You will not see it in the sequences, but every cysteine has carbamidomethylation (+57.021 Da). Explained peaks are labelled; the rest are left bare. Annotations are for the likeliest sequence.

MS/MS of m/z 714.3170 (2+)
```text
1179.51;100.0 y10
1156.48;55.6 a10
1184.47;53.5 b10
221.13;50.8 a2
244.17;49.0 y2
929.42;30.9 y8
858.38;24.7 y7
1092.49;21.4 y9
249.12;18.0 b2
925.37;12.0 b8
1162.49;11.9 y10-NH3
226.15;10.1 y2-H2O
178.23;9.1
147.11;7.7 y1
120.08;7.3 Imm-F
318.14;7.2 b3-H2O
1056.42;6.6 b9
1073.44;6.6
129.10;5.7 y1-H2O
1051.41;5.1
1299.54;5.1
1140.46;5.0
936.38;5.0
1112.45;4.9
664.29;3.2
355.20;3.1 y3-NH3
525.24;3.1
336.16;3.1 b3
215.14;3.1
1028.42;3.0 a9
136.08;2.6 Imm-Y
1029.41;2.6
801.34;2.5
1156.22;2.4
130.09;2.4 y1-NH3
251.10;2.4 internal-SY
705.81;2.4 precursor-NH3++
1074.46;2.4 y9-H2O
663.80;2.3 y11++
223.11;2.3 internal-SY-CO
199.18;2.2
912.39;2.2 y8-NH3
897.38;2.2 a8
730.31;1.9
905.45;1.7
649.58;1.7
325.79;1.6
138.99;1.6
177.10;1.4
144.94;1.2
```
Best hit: TFSYAGFEMQPK and a sodium ion in place of a proton (+21.982 Da), position not fixed by the fragments, probability 0.90
Precursor neutral mass: 1426.619 Da

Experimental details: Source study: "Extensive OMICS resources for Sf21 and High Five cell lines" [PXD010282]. Organisms in this study: Spodoptera frugiperda and Trichoplusia ni. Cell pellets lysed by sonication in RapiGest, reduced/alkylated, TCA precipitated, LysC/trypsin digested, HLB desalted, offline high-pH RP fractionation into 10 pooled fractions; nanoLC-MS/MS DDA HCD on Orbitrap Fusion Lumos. Experimental condition: strain: High Five; material: cells; extract: tryptic peptides, high pH reversed-phase prefractionated; method: MaxQuant Andromeda peak list, HCD FTMS. The sample was digested using trypsin. These are deconvoluted peaks, so an ion of higher charge, the precursor included, can appear at its 1+ m/z.